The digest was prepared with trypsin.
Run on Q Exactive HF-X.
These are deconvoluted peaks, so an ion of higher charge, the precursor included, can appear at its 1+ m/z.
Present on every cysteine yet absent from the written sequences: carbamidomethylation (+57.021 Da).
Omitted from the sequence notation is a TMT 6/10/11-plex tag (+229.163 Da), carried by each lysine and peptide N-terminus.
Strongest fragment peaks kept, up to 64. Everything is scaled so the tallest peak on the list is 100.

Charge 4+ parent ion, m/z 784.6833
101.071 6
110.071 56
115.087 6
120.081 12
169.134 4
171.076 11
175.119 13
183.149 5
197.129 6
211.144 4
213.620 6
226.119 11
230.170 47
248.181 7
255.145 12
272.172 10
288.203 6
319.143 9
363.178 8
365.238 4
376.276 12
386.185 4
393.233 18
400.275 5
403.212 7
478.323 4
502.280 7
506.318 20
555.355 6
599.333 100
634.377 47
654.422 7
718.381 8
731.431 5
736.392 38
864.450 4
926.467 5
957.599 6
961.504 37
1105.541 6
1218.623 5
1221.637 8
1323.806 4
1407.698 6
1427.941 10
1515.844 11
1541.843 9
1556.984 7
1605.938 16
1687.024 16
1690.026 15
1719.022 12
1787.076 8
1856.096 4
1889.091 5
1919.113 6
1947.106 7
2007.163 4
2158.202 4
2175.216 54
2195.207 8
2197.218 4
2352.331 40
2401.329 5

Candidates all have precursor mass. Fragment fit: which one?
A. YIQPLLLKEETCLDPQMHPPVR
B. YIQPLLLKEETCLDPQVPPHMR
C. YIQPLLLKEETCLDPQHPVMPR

C, that is, YIQPLLLKEETCLDPQHPVMPR.

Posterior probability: 99%
Fragment assignments:
101.07: immonium Q
110.07: immonium H
169.13: int(PV-CO)
175.12: y1
183.15: int(PL-CO)
197.13: int(PV)
211.14: int(PL)
226.12: int(QP)
230.17: whole tag
255.15: y2-NH3
272.17: y2
363.18: int(PQH)
365.24: a1
386.19: y3-NH3
393.23: b1
403.21: y3
478.32: a2
502.28: y4
506.32: b2
599.33: y5
634.38: b3
731.43: b4
736.39: y6
864.45: y7
957.60: b6
961.50: y8
1427.94: b8
1556.98: b9
1787.08: b11
1919.11: a12
1947.11: b12
2158.20: b14-NH3
2175.22: b14